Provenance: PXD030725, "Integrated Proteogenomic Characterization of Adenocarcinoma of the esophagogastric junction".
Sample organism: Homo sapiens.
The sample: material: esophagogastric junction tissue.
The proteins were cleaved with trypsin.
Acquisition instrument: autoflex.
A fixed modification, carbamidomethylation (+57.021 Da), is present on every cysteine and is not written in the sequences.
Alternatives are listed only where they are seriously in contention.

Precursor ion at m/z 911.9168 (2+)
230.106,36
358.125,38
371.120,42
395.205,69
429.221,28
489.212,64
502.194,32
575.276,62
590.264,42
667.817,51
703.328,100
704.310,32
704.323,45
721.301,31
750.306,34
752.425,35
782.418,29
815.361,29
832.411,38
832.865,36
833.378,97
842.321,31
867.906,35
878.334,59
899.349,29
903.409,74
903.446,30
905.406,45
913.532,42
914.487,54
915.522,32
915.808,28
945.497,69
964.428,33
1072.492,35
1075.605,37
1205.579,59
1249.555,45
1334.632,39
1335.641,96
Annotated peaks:
575.28 → y5
704.32 → y6 +E
832.41 → y7 +K
945.50 → y8 +L
1205.58 → y10 +ME
1334.63 → y11 +E
667.82 → y11 2+
703.33 → y12 2+ +A
489.21 → b5
878.33 → b8 +EME
903.41 → parent-NH3 2+
Likeliest peptide: ASMQAEMELKEEEAAR (prob. 90%)
PTMs: none | Chemical formula: C73H123N21O29S2 | Monoisotopic mass: 1821.8237 Da | Matched intensity: 36% | Backbone bonds with an ion: 7 of 15 | Taxon: Homo sapiens | Order not shown by the fragments: A1-Q4, M7-E8, E12-R16